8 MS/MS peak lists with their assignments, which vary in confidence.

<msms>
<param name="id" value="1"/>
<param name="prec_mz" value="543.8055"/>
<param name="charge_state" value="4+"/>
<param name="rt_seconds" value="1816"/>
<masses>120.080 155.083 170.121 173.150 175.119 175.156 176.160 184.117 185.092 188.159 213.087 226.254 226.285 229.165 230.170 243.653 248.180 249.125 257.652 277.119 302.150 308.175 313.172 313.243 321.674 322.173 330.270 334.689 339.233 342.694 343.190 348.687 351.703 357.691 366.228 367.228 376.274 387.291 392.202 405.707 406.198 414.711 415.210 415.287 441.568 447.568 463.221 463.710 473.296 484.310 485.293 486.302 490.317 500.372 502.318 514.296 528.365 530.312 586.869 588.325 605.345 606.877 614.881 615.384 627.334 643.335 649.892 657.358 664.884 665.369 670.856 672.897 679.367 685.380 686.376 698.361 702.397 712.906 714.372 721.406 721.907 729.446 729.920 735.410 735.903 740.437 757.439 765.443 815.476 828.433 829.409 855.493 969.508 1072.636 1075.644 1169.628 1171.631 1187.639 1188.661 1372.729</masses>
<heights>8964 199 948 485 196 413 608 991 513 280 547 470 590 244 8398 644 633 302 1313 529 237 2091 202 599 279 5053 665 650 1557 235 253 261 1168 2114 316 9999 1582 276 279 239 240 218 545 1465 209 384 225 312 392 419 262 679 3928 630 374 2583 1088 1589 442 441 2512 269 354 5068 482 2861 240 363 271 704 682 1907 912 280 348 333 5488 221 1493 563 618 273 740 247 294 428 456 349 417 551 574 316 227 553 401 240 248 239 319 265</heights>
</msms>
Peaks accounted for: {"y1": 376.27, "y2": 490.32, "y3": 605.35, "y4": 702.40, "y4++": 351.70, "y5": 815.48, "y6++": 586.87, "y7++": 615.38, "y8++": 672.90, "y9++": 729.92, "y10++": 765.44, "b1": 367.23, "b1++": 184.12, "b2": 514.30, "b2++": 257.65, "b3": 643.34, "b3++": 322.17, "b4": 714.37, "b4++": 357.69, "b5++": 414.71, "b8++": 679.37, "b9++": 735.90, "y2-NH3": 473.30, "y3-NH3": 588.33, "y4-NH3": 685.38, "y4-H2O++": 342.69, "y4-NH3++": 343.19, "y7-NH3++": 606.88, "y9-NH3++": 721.41, "b3-H2O++": 313.17, "b4-H2O++": 348.69, "b5-H2O++": 405.71, "b5-NH3++": 406.20, "b6-H2O++": 463.22, "b6-NH3++": 463.71, "b8-NH3++": 670.86, "a1": 339.23, "a2": 486.30, "a4": 686.38, "internal PD-CO": 185.09, "internal PD": 213.09, "internal FE-CO": 249.13, "internal FE": 277.12, "internal GK[TMT6plex]-CO": 387.29, "internal GK[TMT6plex]": 415.29, "internal N[Deamidated]GK[TMT6plex]": 530.31, "imm. F": 120.08, "intact tag": 230.17, "y9-NH3++ iso1": 721.91}
Possible peptides: {"[TMT6plex]-HFEANN[Deamidated]GK[TMT6plex]LPDNK[TMT6plex]": 0.95}
Explained intensity: 78%; Bonds covered: 12 of 12; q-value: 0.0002

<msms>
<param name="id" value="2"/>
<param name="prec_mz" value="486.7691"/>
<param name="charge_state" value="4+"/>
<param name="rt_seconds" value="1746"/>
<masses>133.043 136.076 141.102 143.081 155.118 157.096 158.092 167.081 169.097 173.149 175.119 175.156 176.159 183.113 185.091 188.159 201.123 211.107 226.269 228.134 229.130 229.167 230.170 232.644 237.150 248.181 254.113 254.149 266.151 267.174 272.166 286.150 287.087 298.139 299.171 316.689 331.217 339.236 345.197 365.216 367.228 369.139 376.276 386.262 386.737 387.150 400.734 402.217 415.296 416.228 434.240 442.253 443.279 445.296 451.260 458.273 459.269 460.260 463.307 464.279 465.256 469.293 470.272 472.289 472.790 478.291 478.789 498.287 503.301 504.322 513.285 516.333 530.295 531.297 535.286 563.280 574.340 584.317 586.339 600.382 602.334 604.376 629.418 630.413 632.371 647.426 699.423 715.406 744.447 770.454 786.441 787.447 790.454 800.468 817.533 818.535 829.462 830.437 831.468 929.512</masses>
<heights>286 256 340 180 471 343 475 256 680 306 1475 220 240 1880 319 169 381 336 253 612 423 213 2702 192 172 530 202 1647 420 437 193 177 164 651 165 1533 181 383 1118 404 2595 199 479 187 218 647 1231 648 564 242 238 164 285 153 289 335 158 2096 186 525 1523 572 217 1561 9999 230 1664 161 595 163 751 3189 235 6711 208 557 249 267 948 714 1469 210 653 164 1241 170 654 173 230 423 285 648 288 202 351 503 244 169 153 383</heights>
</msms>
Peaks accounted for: none
Possible peptides: unassigned

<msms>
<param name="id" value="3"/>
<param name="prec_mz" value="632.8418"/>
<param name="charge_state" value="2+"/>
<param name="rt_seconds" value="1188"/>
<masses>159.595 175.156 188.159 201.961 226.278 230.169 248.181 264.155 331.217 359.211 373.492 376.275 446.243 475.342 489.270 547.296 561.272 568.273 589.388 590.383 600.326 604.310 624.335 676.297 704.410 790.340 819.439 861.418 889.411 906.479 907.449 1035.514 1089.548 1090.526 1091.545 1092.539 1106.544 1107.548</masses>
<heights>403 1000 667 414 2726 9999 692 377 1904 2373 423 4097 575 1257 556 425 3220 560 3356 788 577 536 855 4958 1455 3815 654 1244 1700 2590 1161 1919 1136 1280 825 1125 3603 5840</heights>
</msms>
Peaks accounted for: {"y1": 376.28, "y2": 475.34, "y3": 589.39, "y4": 704.41, "y5": 819.44, "y6": 906.48, "b1": 359.21, "b2": 446.24, "b3": 561.27, "b4": 676.30, "b5": 790.34, "b6": 889.41, "a1": 331.22, "a6": 861.42, "precursor-NH3++": 624.34, "intact tag": 230.17}
Possible peptides: {"[TMT6plex]-ESDN[Deamidated]NVK[TMT6plex]": 0.99}
Explained intensity: 62%; Bonds covered: 6 of 6; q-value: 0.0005

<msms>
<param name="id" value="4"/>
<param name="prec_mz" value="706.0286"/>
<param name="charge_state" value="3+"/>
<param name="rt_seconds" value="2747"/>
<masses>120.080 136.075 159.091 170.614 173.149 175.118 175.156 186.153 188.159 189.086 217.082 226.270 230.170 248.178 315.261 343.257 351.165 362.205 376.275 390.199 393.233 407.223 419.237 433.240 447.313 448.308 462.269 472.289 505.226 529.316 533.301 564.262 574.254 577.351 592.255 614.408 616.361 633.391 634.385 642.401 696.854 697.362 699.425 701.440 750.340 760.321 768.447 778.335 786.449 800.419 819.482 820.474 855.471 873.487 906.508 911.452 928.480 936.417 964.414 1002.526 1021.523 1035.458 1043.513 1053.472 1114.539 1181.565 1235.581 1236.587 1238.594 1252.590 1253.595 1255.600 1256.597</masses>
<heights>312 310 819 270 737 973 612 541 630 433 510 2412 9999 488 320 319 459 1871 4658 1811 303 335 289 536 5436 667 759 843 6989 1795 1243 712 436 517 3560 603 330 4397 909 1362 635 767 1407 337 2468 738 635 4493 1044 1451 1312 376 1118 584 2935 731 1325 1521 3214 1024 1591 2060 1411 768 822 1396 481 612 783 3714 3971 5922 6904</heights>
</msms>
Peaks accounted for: {"y1": 175.12, "y4": 462.27, "y5": 533.30, "y8": 800.42, "y9": 928.48, "y10": 1043.51, "y11": 1114.54, "b1": 343.26, "b2": 472.29, "b3": 529.32, "b4": 642.40, "b5": 699.43, "b6": 786.45, "b7": 873.49, "b8": 1002.53, "y9-NH3": 911.45, "b6-H2O": 768.45, "b7-H2O": 855.47, "a1": 315.26, "a4": 614.41, "intact tag": 230.17}
Possible peptides: {"[TMT6plex]-LEGLGSSEADQD[Dehydrated]GLASTVR": 0.85}
Explained intensity: 25%; Bonds covered: 14 of 18; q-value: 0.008

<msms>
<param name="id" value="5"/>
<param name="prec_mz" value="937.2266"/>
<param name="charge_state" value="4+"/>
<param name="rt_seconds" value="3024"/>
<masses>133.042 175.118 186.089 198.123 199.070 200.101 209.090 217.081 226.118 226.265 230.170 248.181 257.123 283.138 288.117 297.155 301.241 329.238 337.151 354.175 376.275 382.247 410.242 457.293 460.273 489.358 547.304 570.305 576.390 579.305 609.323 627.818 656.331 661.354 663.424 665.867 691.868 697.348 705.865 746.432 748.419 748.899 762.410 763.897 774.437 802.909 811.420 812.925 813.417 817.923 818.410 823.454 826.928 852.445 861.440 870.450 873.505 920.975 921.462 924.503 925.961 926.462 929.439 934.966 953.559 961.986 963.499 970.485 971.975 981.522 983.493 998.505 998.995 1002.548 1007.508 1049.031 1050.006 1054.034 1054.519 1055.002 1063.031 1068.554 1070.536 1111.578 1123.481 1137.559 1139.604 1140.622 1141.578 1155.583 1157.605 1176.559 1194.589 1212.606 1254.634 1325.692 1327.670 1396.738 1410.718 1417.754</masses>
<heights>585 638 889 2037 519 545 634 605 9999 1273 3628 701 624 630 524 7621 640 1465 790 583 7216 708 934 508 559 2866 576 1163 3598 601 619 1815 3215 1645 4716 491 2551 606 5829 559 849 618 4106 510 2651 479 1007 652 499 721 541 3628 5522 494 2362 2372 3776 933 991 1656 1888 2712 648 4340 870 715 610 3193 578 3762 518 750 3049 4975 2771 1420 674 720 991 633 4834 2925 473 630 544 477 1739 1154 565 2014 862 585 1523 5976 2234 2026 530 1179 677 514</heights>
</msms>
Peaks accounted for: {"y1": 376.28, "y2": 489.36, "y3": 576.39, "y4": 663.42, "y5": 823.45, "y6": 924.50, "y7": 981.52, "y8": 1068.55, "y9": 1155.58, "y10": 1212.61, "y11": 1325.69, "y12": 1396.74, "y14++": 811.42, "b1": 329.24, "b2": 460.27, "b3": 547.30, "b4": 661.35, "b5": 774.44, "b6": 873.51, "b7": 1002.55, "b8": 1139.60, "b8++": 570.31, "b9": 1254.63, "b9++": 627.82, "b10++": 656.33, "b11": 1410.72, "b11++": 705.87, "b12++": 762.41, "b13++": 826.93, "b14++": 870.45, "b15++": 934.97, "b16++": 970.49, "b17++": 999.00, "b18++": 1063.03, "y10-H2O": 1194.59, "y14-NH3++": 802.91, "b11-NH3++": 697.35, "b13-H2O++": 817.92, "b13-NH3++": 818.41, "b14-H2O++": 861.44, "b15-H2O++": 925.96, "b15-NH3++": 926.46, "b18-NH3++": 1054.52, "a1": 301.24, "internal GQ": 186.09, "internal QP-CO": 198.12, "internal ES-H2O": 199.07, "internal QA": 200.10, "internal ES": 217.08, "internal QP": 226.12, "internal AGQ": 257.12, "internal GQP": 283.14, "internal SEA": 288.12, "internal PQA": 297.16, "internal QPQ": 354.18, "internal PQAL": 410.24, "imm. C(cam)": 133.04, "intact tag": 230.17}
Possible peptides: {"[TMT6plex]-VMSNLVEHN[Deamidated]GVLESEAGQPQALGSSGTC[Carbamidomethyl]SSLK[TMT6plex]": 0.99}
Explained intensity: 81%; Bonds covered: 30 of 31; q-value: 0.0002

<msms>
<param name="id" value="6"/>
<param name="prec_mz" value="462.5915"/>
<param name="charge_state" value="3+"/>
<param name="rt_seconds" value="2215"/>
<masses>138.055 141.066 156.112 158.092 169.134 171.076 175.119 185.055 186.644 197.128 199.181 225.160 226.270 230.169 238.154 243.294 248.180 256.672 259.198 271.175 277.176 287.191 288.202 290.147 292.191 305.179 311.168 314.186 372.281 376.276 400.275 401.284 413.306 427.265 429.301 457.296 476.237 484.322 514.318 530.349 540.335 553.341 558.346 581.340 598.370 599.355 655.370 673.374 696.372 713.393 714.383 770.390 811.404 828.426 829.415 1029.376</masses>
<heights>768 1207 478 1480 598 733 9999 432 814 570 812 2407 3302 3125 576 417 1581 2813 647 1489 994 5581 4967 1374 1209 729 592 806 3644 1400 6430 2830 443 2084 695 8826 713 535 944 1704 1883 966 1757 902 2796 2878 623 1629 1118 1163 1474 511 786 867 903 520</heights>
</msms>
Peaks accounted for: {"y1": 175.12, "y2": 288.20, "y3": 401.28, "y4": 484.32, "y5": 598.37, "y6": 713.39, "y7": 828.43, "b1": 287.19, "b2": 400.28, "b3": 457.30, "b4": 558.35, "b5": 673.37, "y1-NH3": 158.09, "y2-NH3": 271.18, "y5-NH3": 581.34, "y6-NH3": 696.37, "y7-NH3": 811.40, "b4-H2O": 540.34, "b5-H2O": 655.37, "b6-H2O": 770.39, "a1": 259.20, "a2": 372.28, "a3": 429.30, "a4": 530.35, "internal T[Dehydrated]L-CO": 169.13, "internal T[Dehydrated]L": 197.13, "internal NT[Dehydrated]L": 311.17, "intact tag": 230.17}
Possible peptides: {"[TMT6plex]-GLGTDDNT[Dehydrated]LIR": 0.90}
Explained intensity: 67%; Bonds covered: 10 of 10; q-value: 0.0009

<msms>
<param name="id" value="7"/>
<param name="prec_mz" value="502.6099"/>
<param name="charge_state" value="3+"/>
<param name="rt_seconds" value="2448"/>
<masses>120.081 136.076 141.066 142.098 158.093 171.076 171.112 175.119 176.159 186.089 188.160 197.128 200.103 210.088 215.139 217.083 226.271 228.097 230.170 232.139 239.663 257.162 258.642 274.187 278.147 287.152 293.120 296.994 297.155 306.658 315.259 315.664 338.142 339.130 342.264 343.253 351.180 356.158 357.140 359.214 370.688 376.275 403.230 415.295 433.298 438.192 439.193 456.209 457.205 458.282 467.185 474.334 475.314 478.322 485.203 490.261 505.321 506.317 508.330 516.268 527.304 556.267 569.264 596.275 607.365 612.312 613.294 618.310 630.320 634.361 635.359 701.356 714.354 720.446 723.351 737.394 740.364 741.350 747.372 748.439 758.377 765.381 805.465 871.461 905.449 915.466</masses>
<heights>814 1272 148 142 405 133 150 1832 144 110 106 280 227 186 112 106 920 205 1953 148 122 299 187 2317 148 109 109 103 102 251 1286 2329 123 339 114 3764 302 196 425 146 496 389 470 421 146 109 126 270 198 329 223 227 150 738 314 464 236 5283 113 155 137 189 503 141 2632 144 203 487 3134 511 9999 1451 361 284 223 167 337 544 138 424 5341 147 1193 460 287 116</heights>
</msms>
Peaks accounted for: {"y1": 175.12, "y2": 274.19, "y3": 403.23, "y4": 490.26, "y5++": 287.15, "y6": 630.32, "y6++": 315.66, "y7": 701.36, "y7++": 351.18, "y8": 758.38, "y9": 871.46, "b1": 343.25, "b2": 506.32, "b3": 635.36, "b4": 748.44, "b5": 805.47, "y1-NH3": 158.09, "y2-NH3": 257.16, "y5-NH3": 556.27, "y5-H2O++": 278.15, "y6-H2O": 612.31, "y6-NH3": 613.29, "y6-H2O++": 306.66, "y8-H2O": 740.36, "y8-NH3": 741.35, "y8-H2O++": 370.69, "a1": 315.26, "a2": 478.32, "a3": 607.37, "a4": 720.45, "internal GT[Dehydrated]": 141.07, "internal T[Dehydrated]S": 171.08, "internal IG": 171.11, "internal GAG": 186.09, "internal GT[Dehydrated]S-H2O": 210.09, "internal SE": 217.08, "internal GT[Dehydrated]S": 228.10, "internal GT[Dehydrated]SE": 357.14, "imm. Y": 136.08, "intact tag": 230.17}
Possible peptides: {"[TMT6plex]-LYEIGAGT[Dehydrated]SEVR": 0.85}
Explained intensity: 82%; Bonds covered: 11 of 11; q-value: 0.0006

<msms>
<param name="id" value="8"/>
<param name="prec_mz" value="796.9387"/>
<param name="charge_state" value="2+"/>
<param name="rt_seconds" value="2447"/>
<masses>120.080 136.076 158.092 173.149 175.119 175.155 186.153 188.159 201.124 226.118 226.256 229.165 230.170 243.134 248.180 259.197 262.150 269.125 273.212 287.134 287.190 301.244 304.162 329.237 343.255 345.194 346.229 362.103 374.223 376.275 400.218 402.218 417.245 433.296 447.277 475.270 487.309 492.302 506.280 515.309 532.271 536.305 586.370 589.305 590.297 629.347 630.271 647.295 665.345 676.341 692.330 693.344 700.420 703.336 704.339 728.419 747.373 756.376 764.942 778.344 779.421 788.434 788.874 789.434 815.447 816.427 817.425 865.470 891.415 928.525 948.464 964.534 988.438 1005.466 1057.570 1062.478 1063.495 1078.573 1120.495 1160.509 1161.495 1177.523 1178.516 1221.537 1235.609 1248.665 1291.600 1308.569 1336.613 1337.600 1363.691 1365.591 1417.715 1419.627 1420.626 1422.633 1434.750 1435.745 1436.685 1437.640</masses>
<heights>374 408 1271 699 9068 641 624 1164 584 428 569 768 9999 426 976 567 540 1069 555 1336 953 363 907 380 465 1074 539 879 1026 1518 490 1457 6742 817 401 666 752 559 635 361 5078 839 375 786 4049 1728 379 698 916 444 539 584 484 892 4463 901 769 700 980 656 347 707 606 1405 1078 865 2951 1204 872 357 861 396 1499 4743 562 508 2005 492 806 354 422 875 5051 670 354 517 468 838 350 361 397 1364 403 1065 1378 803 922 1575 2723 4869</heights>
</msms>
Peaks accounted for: {"y1": 376.28, "y2": 536.31, "y3": 665.35, "y5": 865.47, "y6": 964.53, "y7": 1078.57, "y9": 1248.67, "b1": 345.19, "b2": 402.22, "b3": 515.31, "b4": 629.35, "b5": 728.42, "b6": 815.45, "b7": 928.53, "b8": 1057.57, "a2": 374.22, "a3": 487.31, "a5": 700.42, "precursor-NH3++": 788.43, "intact tag": 230.17}
Possible peptides: {"[TMT6plex]-N[Deamidated]GLNVSIEC[Carbamidomethyl]K[TMT6plex]": 0.90}
Explained intensity: 21%; Bonds covered: 9 of 9; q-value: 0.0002

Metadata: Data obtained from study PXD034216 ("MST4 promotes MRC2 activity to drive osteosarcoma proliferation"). The biological source of the sample is Homo sapiens. Protease used: trypsin. Instrument: Orbitrap Fusion; fragmentation: HCD.